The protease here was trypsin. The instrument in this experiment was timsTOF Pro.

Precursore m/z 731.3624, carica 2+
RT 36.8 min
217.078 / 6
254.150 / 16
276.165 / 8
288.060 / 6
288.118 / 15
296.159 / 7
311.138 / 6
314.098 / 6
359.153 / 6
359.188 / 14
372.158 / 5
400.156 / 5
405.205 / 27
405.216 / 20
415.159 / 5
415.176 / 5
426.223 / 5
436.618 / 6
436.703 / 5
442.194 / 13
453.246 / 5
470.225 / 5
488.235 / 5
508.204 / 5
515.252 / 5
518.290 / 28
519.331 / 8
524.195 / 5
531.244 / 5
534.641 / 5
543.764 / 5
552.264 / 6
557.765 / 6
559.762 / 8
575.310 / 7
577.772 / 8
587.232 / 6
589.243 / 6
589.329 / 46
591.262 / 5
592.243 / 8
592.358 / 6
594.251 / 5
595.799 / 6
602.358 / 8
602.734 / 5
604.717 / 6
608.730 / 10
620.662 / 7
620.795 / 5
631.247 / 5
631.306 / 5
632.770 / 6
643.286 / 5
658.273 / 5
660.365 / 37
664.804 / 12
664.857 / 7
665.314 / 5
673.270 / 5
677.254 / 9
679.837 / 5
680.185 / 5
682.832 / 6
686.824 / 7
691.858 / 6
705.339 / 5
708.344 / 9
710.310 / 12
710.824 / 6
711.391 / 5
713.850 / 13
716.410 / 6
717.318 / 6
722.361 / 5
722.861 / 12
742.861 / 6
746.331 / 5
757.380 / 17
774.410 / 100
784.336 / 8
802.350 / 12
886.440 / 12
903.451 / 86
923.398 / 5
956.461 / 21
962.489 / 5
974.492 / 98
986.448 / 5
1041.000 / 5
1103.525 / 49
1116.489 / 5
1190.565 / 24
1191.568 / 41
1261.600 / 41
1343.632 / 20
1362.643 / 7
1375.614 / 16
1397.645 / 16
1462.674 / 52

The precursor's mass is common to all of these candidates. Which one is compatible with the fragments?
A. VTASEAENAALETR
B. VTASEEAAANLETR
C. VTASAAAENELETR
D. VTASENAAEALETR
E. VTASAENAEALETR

Option: A; peptide: VTASEAENAALETR.

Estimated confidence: almost certain, 99%
Matched peaks:
mz,ion
254.150,b3-H2O
276.165,y2
288.118,int. ASE
359.153,int. ASEA
359.188,b4
405.205,y3
470.225,b5-H2O
488.235,b5
518.290,y4
543.764,y10-NH3^2
552.264,y10^2
589.329,y5
631.306,y12^2
660.365,y6
722.361,precursor-H2O^2
722.861,precursor-NH3^2
757.380,y7-NH3
774.410,y7
784.336,b8-H2O
802.350,b8
886.440,y8-NH3
903.451,y8
956.461,y9-H2O
974.492,y9
1103.525,y10
1190.565,y11
1261.600,y12
1362.643,y13